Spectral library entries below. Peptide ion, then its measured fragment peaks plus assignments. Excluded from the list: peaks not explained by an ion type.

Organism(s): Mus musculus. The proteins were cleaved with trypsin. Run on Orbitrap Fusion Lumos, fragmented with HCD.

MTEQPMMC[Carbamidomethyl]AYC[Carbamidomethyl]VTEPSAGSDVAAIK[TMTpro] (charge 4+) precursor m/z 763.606
136.076 | 1907 [immonium Y]
185.092 | 471 [internal-PS]
215.085 | 585 [b2-H2O]
231.098 | 505 [internal-TE]
233.096 | 609 [b2]
344.128 | 658 [b3-H2O]
359.157 | 592 [internal-TEQ]
395.139 | 463 [internal-C[Carbamidomethyl]AY]
451.321 | 9999 [y1]
490.198 | 1117 [b4]
515.211 | 2695 [internal-PSAGSD]
564.405 | 4763 [y2]
591.209 | 578 [internal-PMMC[Carbamidomethyl]A]
635.443 | 3532 [y3]
660.380 | 1017 [y11++]
706.480 | 2949 [y4]
718.291 | 628 [b6]
754.273 | 562 [internal-PMMC[Carbamidomethyl]AY]
805.551 | 563 [y5]
849.332 | 784 [b7]
1009.364 | 473 [b8]
1080.400 | 1078 [b9]
1243.464 | 625 [b10]
Reliability: 0.99

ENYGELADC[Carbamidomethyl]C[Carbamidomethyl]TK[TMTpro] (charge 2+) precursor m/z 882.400
102.055 | 1202 [a1]
136.076 | 9910 [immonium Y]
187.071 | 3586 [internal-GE]
221.092 | 2683 [internal-YG]
226.082 | 5012 [b2-H2O]
243.134 | 1459 [internal-EL]
244.093 | 6308 [b2]
250.119 | 1594 [internal-NY-CO]
278.114 | 1680 [internal-NY]
300.156 | 3515 [internal-GEL]
305.215 | 1978 [cleaved tag]
350.135 | 6118 [internal-YGE]
389.146 | 5411 [b3-H2O]
390.130 | 1100 [b3-NH3]
446.167 | 4378 [b4-H2O]
447.151 | 2354 [b4-NH3]
451.320 | 9070 [y1]
464.178 | 1357 [b4]
552.369 | 8263 [y2]
575.210 | 1600 [b5-H2O]
576.194 | 1208 [b5-NH3]
593.220 | 1064 [b5]
712.399 | 7217 [y3]
872.430 | 8691 [y4]
987.457 | 9999 [y5]
1058.495 | 8400 [y6]
1171.578 | 3511 [y7]
1357.640 | 963 [y9]
Reliability: 0.99